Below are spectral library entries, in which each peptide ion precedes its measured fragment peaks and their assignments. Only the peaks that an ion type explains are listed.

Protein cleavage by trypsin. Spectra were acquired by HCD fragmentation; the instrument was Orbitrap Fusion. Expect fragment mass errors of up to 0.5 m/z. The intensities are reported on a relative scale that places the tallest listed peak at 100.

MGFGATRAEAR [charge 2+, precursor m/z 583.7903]
(1019.50,8) y10-NH3 iso1
(1018.45,15) y10-NH3
(993.40,8) b10 iso1
(992.35,15) b10
(961.41,7) y9-NH3
(922.34,35) b9 iso1
(921.36,71) b9
(893.39,15) a9
(815.37,8) y8-NH3 iso1
(814.38,22) y8-NH3
(758.33,4) y7-NH3 iso1
(757.36,9) y7-NH3
(721.25,4) b7
(686.29,10) y6-NH3
(574.61,9) prec-H2O(2+)
(489.74,4) y9(2+)
(336.17,4) b3
(246.23,100) y2
(229.21,4) y2-NH3
(189.19,14) b2
(175.15,26) y1
(161.07,6) a2
(157.14,4) y1-H2O
(120.29,7) F immonium
Assignment confidence: near certain, 99%

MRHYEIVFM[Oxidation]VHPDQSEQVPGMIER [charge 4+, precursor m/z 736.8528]
(1460.62,5) b11 iso1
(1459.61,6) b11
(1122.18,9) b18(2+)
(1072.71,53) b17(2+)
(1008.65,33) y17(2+) or b16(2+)
(999.74,8) b16-H2O(2+) or y17-H2O(2+)
(944.13,13) b15(2+)
(935.10,15) y16(2+) or b15-H2O(2+)
(929.47,9) y8 or b7
(900.61,13) b14(2+)
(836.57,8) b13(2+)
(830.42,6) b6
(703.37,40) y6 iso1
(702.40,100) y6
(685.31,10) y6-NH3
(605.33,18) y5
(548.31,5) y4
(465.41,10) b7(2+) or y8(2+)
(417.20,5) y3
(415.87,12) b6(2+)
(359.41,25) b5(2+)
(351.83,54) y6(2+)
(175.13,7) y1
Assignment confidence: near certain, 98%